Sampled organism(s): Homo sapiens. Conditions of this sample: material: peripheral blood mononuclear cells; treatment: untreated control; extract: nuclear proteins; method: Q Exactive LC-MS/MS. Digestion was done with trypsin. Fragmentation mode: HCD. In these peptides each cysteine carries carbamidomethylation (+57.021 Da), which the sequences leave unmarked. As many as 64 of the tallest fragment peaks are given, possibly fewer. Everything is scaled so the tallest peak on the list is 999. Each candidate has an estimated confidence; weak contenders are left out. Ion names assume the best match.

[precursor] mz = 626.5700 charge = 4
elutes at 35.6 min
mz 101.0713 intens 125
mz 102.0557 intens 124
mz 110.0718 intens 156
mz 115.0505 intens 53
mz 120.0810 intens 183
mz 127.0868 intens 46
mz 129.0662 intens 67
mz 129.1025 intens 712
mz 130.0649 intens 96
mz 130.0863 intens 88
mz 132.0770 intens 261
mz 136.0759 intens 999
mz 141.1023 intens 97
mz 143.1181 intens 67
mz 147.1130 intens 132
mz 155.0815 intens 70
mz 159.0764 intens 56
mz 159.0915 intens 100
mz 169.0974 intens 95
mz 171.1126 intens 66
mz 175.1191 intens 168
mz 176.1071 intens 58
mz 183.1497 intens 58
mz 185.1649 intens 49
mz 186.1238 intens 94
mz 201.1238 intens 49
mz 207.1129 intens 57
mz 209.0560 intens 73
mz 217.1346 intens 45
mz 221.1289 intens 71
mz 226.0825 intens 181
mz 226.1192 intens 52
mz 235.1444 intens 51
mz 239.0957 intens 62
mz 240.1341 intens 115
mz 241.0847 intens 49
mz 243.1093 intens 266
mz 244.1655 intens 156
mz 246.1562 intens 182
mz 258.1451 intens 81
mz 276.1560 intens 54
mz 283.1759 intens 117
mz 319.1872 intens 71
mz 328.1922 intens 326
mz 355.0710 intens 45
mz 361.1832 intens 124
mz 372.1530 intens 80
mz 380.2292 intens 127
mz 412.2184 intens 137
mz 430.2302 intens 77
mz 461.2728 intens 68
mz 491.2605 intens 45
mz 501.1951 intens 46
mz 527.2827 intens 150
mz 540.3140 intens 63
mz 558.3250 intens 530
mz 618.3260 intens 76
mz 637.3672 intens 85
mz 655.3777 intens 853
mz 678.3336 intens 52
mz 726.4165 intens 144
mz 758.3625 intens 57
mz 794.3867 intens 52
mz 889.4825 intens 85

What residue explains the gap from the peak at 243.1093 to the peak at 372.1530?
The spacing comes out at 129.0437. That corresponds to glutamate (E), residue mass 129.0426.

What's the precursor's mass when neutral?
2502.251 Da [(m/z − 1.00728) × 4].

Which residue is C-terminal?
It is lysine (K).

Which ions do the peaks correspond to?
immonium Y = 136.0759, y6 = 655.3777, y1-H2O = 129.1025, y5 = 558.3250, y6^2 = 328.1922, b2 = 243.1093, b2-NH3 = 226.0825, y7 = 726.4165, internal-PGKE = 412.2184, y1 = 147.1130, internal-PPGK = 380.2292, immonium Q = 101.0713, immonium E = 102.0557, internal-PGK = 283.1759, immonium W = 159.0915, internal-AP-CO = 141.1023, internal-AP = 169.0974, internal-GK = 186.1238, y1-NH3 = 130.0863, y6-H2O = 637.3672, y8 = 889.4825, y2-H2O = 258.1451, b3 = 372.1530, y6-H2O^2 = 319.1872, internal-PG = 155.0815, y4 = 461.2728, internal-GL-CO = 143.1181, internal-GL = 171.1126, y5-H2O = 540.3140, b13^2 = 758.3625, y2 = 276.1560, b4 = 501.1951, internal-PG-CO = 127.0868

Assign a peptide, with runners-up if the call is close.
- NQEEEKSGKWEGLVYAPPGKEK (confidence 99%)